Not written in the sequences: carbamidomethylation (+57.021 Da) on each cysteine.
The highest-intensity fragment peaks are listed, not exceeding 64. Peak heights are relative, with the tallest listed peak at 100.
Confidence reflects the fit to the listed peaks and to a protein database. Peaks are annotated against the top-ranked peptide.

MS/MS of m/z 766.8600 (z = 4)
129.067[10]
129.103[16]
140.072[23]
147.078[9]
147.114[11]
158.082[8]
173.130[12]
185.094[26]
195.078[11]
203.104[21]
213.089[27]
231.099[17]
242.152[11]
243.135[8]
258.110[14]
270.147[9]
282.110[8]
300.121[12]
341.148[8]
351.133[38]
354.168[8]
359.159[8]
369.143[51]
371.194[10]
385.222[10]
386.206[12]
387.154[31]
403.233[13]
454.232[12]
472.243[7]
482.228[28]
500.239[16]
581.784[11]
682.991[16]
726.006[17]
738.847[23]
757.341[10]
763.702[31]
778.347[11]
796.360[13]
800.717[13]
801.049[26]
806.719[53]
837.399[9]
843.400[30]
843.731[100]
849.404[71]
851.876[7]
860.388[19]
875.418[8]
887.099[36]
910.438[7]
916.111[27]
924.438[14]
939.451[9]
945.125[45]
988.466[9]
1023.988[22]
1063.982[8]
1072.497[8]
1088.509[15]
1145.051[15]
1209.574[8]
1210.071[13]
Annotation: 849.404 (b22+++), 806.719 (y20+++), 945.125 (y24+++), 887.099 (y22+++), 387.154 (b4-H2O), 763.702 (y19+++), 213.089 (b2-H2O), 916.111 (y23+++), 738.847 (y12++), 1023.988 (y17++), 203.104 (a2), 860.388 (y14++), 726.006 (y18+++), 231.099 (b2), 500.239 (b5-H2O), 129.103 (y1-H2O), 682.991 (y17+++), 1145.051 (y19++), 1088.509 (b10), 258.110 (internal-QE), 924.438 (y15++), 403.233 (y3), 1210.071 (y20++ isotope), 796.360 (y13++), 300.121 (b3-H2O), 386.206 (y3-NH3), 778.347 (y6), 147.114 (y1), 581.784 (y9++), 242.152 (internal-LQ), 385.222 (y3-H2O), 371.194 (internal-LQE), 757.341 (b7-H2O), 988.466 (y16++), 243.135 (internal-EL), 1209.574 (y20++), 851.876 (y14-NH3++)
Best candidate: ETSSLQELEAQKQDAQDRLDEMDQQK at M+1, 65%; ETSSLQ[Deamidated]ELEAQKQDAQDRLDEMDQQK, 25%

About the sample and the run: Derived from Homo sapiens. Protein digestion was performed with trypsin. Fragmentation: HCD.